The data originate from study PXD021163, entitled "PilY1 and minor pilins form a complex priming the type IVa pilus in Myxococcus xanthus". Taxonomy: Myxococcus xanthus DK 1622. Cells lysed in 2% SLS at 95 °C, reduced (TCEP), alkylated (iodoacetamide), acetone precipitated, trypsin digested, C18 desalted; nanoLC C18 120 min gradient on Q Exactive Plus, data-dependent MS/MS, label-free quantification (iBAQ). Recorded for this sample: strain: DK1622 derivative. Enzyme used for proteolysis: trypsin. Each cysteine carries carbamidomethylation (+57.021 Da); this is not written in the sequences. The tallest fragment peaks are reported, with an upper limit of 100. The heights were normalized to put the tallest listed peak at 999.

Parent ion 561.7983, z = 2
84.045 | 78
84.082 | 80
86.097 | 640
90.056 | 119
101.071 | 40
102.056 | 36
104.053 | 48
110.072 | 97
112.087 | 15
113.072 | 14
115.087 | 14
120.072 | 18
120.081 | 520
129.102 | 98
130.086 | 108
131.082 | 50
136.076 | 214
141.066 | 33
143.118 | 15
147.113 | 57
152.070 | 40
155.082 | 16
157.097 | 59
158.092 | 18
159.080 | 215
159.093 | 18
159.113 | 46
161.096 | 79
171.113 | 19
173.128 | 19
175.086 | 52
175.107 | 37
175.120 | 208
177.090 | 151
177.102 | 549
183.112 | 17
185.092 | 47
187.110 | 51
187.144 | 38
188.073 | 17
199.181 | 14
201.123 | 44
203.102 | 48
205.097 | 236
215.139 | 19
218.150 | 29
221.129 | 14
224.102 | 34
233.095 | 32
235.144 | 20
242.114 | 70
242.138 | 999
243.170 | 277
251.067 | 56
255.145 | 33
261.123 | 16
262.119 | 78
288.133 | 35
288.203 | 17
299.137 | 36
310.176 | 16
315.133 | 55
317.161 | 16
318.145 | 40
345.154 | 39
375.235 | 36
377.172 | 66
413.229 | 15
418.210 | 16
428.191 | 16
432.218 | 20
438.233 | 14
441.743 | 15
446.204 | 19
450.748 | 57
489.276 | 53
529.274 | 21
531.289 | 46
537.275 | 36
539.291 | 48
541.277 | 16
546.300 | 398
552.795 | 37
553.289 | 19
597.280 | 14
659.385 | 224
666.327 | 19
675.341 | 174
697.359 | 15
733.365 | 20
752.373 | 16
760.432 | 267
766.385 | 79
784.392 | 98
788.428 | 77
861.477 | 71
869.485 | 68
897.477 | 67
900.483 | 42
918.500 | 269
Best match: GFGTTLGNSLR [very high]
Modifications: none
Molecular formula: C48H79N15O16
Error: -0.8 ppm
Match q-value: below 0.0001
Source protein: DNA-directed RNA polymerase subunit alpha (rpoA, Q1D748)
Measured neutral mass: 1121.582 Da
Residues the ladder does not order: G1-F2
Peak labels:
86.097: immonium L/I
177.102: a2
120.081: immonium F
546.300: y5
918.500: y9
760.432: y7
205.097: b2
659.385: y6
175.120: y1
262.119: b3
861.477: y8
450.748: y9-18^2
489.276: y4
203.102: int(TT)
185.092: int(TT-18)
201.123: int(SL)
900.483: y9-18
345.154: b4-18
187.144: int(TL-28)
175.107: int(TT-28)
552.795: prec-18^2
375.235: y3
529.274: y5-17
171.113: int(LG)
446.204: b5-18
553.289: prec-17^2
173.128: int(SL-28)
215.139: int(TL)
158.092: y1-17
288.203: y2
183.112: int(SL-18)
143.118: int(LG-28)
112.087: immonium R-17
Likely interfering peptide: RGPIDTGSLLDANTVR, charge 3, m/z 562.30; its peaks: b5 539.291, y6 675.341, b7 697.359, b8 784.392, y7 788.428, b9 897.477